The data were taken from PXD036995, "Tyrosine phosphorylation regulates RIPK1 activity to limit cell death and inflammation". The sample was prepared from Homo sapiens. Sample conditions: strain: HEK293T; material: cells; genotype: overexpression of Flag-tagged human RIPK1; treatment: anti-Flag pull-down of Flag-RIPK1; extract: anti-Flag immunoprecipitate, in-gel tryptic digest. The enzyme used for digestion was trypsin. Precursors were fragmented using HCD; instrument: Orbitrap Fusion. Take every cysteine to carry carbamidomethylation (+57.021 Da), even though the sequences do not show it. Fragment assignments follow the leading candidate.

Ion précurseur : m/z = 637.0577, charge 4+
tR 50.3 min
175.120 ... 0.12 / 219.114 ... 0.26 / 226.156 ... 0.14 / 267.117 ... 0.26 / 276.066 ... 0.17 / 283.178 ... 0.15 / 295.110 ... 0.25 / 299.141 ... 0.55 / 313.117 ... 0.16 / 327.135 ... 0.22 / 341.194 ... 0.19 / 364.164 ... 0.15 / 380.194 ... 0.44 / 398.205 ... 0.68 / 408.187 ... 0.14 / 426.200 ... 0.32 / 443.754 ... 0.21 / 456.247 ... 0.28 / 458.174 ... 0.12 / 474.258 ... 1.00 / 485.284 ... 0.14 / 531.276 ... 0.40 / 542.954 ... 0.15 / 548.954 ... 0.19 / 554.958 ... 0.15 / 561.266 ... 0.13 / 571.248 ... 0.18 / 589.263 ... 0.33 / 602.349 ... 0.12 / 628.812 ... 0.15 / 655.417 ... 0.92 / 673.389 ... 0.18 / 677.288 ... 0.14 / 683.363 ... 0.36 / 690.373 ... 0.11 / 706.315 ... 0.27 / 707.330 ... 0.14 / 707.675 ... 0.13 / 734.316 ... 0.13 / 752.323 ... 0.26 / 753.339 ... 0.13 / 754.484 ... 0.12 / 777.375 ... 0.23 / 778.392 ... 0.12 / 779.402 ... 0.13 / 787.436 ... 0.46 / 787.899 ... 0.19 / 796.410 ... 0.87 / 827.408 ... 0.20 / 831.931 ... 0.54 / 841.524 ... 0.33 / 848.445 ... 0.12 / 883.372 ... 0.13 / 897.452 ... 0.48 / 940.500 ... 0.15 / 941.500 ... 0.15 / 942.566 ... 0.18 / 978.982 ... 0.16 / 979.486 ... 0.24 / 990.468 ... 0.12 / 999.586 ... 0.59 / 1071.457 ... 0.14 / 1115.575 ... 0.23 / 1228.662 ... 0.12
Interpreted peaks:
474.26,y4
602.35,y5 +K
673.39,y6 +A
787.44,y7 +N
443.75,y8++ +V
1115.58,y10 +ND
1228.66,y11 +L
683.36,y12++ +H
796.41,y14++ +PE
531.28,y14+++
831.93,y15++ +A
554.96,y15+++
897.45,y16++ +M
978.98,y17++ +Y
313.12,b4
426.20,b5 +L
589.26,b6 +Y
752.32,b7 +Y
883.37,b8 +M
456.25,y4-H2O
787.90,y14-NH3++
408.19,b5-H2O
571.25,b6-H2O
734.32,b7-H2O
398.21,a5
561.27,a6
226.16,internal KP
267.12,internal YM-CO
295.11,internal YM
299.14,internal YY-CO
327.14,internal YY
364.16,internal PEH
380.19,internal EHL
458.17,internal YYM
706.32,internal PEHLND
979.49,y17++ isotope
Assignment: N[Ammonia-loss]GGTLYYMAPEHLNDVNAKPTEK
Match confidence: moderate, 70%
Next best: none of these - very weak, 30%
Precursor neutral mass: 2544.202 Da